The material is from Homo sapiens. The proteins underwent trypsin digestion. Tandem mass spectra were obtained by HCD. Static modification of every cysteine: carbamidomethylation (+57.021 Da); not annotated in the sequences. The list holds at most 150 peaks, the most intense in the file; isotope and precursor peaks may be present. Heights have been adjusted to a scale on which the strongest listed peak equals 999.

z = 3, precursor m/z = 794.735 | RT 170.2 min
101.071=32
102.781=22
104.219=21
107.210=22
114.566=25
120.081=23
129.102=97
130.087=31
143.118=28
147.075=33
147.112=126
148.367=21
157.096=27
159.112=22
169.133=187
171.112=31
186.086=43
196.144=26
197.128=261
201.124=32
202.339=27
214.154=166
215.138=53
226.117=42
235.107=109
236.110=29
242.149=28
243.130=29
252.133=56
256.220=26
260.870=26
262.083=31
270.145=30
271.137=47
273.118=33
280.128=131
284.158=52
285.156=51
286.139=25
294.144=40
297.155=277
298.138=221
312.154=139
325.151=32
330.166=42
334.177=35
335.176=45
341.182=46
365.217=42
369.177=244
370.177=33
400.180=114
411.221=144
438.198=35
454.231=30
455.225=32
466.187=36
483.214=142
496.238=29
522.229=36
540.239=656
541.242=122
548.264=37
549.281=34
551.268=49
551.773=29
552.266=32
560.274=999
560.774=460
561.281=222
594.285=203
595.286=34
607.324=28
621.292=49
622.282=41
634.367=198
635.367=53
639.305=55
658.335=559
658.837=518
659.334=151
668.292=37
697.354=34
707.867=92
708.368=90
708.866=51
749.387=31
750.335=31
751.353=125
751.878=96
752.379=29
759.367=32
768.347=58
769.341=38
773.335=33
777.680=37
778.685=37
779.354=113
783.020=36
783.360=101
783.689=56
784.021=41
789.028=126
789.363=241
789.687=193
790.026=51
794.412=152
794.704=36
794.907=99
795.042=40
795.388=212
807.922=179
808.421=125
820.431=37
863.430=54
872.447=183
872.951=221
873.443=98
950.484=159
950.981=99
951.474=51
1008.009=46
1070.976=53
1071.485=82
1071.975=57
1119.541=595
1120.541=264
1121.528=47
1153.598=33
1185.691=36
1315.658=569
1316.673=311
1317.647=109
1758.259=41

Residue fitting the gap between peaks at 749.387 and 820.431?
The two peaks differ by 71.044; this matches alanine (A), residue mass 71.037.

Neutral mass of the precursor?
The value is 2381.183 Da, the product of (m/z − 1.00728) and 3.

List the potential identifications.
#1 [Gln->pyro-Glu]-QSVANGVEISVPVPSDADSPRFK - 0.99

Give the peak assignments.
imm. Q (101.071); imm. F (120.081); y1-H2O (129.102); y1-NH3 (130.087); VA-CO internal (143.118); y1 (147.112); GV internal (157.096); VP-CO internal (169.133); VA internal (171.112); AN internal (186.086); VP internal (197.128); IS internal (201.124); EI-CO internal (215.138); EI internal (243.130); a3 (270.145); NGV internal (271.137); b3-H2O (280.128); SVP internal (284.158); VAN internal (285.156); GVE internal (286.139); b3 (298.138); EIS-H2O internal (312.154); EIS internal (330.166); a4 (341.182); b4 (369.177); b4 M+1 (370.177); NGVE internal (400.180); a5 (455.225); b5-NH3 (466.187); b5 (483.214); PVPSD internal (496.238); b6-H2O (522.229); b6 (540.239); b6 M+1 (541.242); y10-H2O 2+ (551.268); y10-H2O 2+ M+1 (551.773); y10 2+ (560.274); y10 2+ M+1 (560.774); y10 2+ M+2 (561.281); b7-H2O (621.292); b7-NH3 (622.282); y5 (634.367); y5 M+1 (635.367); b7 (639.305); y12 2+ (658.335); y12 2+ M+1 (658.837); y12 2+ M+2 (659.334); y13 2+ (707.867); y13 2+ M+1 (708.368); y13 2+ M+2 (708.866); y6 (749.387); b8-H2O (750.335); b8 (768.347); y15 2+ (807.922); y15 2+ M+1 (808.421); y7 (820.431); b9-H2O (863.430); y16 2+ (872.447); y16 2+ M+1 (872.951); y18 2+ (950.484); y18 2+ M+1 (950.981); y10 (1119.541); y10 M+1 (1120.541); y12 (1315.658)

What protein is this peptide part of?
AP-1 complex subunit mu-2 (AP1M2, Q9Y6Q5), residues 304 to 326.